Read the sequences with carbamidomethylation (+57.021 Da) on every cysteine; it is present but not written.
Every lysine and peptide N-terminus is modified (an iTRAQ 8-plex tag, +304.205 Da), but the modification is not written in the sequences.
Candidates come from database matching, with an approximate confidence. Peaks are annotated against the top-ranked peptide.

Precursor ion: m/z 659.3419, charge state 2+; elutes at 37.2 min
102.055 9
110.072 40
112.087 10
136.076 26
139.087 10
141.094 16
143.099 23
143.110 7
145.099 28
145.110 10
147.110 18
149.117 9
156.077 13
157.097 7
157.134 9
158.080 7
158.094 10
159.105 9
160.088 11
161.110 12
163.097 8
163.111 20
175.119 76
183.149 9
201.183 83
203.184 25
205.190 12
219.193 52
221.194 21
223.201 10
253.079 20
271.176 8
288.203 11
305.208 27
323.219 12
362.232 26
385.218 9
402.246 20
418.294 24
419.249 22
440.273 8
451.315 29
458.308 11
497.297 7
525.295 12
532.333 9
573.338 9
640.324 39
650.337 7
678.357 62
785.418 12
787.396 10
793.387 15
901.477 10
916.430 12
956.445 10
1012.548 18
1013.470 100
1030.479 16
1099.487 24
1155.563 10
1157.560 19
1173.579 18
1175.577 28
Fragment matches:
y1 +R	175.119
y2 +L	288.203
y3 +N	402.246
y5 +FE	678.357
y6 +D	793.387
y7 +Y	956.445
b1 +G	362.232
b2 +Y	525.295
b3 +D	640.324
b4 +F	787.396
b5 +E	916.430
b6 +N	1030.479
y1-NH3	158.094
y2-NH3	271.176
y3-NH3	385.218
a2	497.297
p-H2O^2+	650.337
immonium E	102.055
immonium R-NH3	112.087
immonium Y	136.076
Best candidate: GYDFENLR
Confidence: very strong, 99%
Modified residues: only the fixed ones
Error: +1.9 ppm
Intensity explained: 31%
Organism: Penaeus vannamei
Precursor neutral mass: 1316.669 Da
Residues the ladder does not order: none

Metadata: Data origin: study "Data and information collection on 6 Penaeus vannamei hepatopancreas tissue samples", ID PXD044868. The sample originates from Penaeus vannamei. Recorded for this sample: material: hepatopancreas; treatment: white spot syndrome virus infection; time: 12 h post infection. Peptides were produced with trypsin as the protease. The experiment used Q Exactive HF as its mass spectrometer.